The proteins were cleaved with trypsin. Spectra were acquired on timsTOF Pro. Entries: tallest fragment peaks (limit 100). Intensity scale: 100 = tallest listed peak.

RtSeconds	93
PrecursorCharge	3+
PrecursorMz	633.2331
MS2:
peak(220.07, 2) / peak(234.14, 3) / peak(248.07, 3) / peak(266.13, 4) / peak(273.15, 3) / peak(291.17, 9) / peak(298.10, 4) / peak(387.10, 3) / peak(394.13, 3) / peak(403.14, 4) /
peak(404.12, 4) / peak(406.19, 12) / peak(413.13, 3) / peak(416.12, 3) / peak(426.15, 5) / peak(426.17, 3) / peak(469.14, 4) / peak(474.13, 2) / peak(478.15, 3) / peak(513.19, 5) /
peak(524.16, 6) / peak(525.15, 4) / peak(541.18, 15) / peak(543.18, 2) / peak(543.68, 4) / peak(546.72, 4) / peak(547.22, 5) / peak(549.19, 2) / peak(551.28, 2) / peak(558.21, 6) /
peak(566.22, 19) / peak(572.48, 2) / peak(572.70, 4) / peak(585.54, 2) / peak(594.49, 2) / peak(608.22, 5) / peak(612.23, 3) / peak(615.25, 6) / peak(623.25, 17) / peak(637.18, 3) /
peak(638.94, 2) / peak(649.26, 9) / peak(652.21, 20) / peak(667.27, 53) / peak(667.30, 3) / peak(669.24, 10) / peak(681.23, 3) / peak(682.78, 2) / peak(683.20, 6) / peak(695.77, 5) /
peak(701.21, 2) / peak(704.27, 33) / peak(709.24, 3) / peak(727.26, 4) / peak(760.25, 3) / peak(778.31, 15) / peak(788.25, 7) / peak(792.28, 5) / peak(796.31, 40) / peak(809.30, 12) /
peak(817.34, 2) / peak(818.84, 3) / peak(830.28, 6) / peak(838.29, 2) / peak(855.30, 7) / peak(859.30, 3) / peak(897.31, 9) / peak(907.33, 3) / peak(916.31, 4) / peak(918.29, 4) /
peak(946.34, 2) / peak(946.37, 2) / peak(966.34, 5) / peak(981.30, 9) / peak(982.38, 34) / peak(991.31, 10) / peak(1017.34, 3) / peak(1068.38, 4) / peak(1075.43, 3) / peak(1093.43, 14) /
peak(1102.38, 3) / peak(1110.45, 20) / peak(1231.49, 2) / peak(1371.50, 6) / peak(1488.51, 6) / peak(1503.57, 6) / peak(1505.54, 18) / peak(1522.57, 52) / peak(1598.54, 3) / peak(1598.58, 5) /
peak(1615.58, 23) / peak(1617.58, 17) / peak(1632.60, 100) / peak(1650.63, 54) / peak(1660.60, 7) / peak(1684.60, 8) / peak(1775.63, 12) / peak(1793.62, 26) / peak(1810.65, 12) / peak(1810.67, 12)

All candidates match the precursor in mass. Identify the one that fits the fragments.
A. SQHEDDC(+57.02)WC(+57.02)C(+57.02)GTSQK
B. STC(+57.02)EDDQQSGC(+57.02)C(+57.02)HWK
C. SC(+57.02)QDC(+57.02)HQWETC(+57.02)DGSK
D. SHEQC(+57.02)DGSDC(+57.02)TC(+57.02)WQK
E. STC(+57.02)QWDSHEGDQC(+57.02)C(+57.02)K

C, sequence SC(+57.02)QDC(+57.02)HQWETC(+57.02)DGSK. Count the b and y ions that match: 1 for A, 2 for B, 16 for C, 1 for D and 3 for E.

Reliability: 0.99
Assigned peaks: [(234.14, "y2+"), (248.07, "b2+"), (266.13, "int(HQ)"), (273.15, "y3-H2O+"), (291.17, "y3+"), (298.10, "int(C(+57.02)H)"), (404.12, "int(C(+57.02)QD)"), (406.19, "y4+"), (413.13, "int(DC(+57.02)H)"), (426.15, "int(C(+57.02)HQ)"), (474.13, "b4-NH3+"), (541.18, "int(QDC(+57.02)H)"), (543.18, "b8-NH3++"), (546.72, "y9-H2O++"), (547.22, "y9-NH3++"), (549.19, "y5-NH3+"), (566.22, "y5+"), (612.23, "int(C(+57.02)HQW)"), (615.25, "y10-H2O++"), (649.26, "y6-H2O+"), (667.27, "y6+"), (695.77, "y11-NH3++"), (704.27, "y11++"), (760.25, "a6+"), (778.31, "y7-H2O+"), (788.25, "b6+"), (796.31, "y7+"), (897.31, "y14-NH3++"), (916.31, "b7+"), (982.38, "y8+"), (1093.43, "y9-NH3+"), (1102.38, "b8+"), (1110.45, "y9+"), (1505.54, "y12-NH3+"), (1522.57, "y12+"), (1632.60, "y13-H2O+"), (1650.63, "y13+"), (1793.62, "y14-NH3+"), (1810.67, "y14+")]